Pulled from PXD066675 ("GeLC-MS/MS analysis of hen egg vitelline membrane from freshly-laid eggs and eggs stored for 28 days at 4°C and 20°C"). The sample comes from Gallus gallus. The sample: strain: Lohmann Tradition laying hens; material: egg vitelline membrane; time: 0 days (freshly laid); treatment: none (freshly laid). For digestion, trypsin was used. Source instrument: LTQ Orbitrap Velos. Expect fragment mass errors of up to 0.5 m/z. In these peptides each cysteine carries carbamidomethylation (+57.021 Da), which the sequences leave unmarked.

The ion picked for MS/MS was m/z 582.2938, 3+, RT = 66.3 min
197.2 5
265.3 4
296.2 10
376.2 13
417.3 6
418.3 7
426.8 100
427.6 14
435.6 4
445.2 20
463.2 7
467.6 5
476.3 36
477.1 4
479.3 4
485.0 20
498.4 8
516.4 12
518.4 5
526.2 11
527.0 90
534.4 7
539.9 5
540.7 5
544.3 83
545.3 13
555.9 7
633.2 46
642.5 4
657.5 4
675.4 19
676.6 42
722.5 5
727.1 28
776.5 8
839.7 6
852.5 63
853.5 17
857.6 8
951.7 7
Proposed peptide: EYTSVITVPNGGHWGK
Probability correct: 90%
Other contenders: none
Molecular formula: C79H117N21O24 | Monoisotopic mass: 1743.8580 Da | Mass error: +0.9 ppm | Protein match: Vitelline membrane outer layer protein 1 (VMO1, P41366) | Residues: 24-39 | Stretches of unproven order: E1-Y2, V5-I6, P9-K16
Annotation:
m/z 265.3: a2
m/z 376.2: b3-H2O
m/z 426.8: y8²⁺
m/z 463.2: b4-H2O
m/z 476.3: y9²⁺
m/z 485.0: y14³⁺
m/z 527.0: y10²⁺
m/z 633.2: y12²⁺
m/z 675.4: b6-H2O
m/z 676.6: y13²⁺
m/z 727.1: y14²⁺
m/z 776.5: b7-H2O
m/z 852.5: y8
m/z 853.5: y8+i
m/z 951.7: y9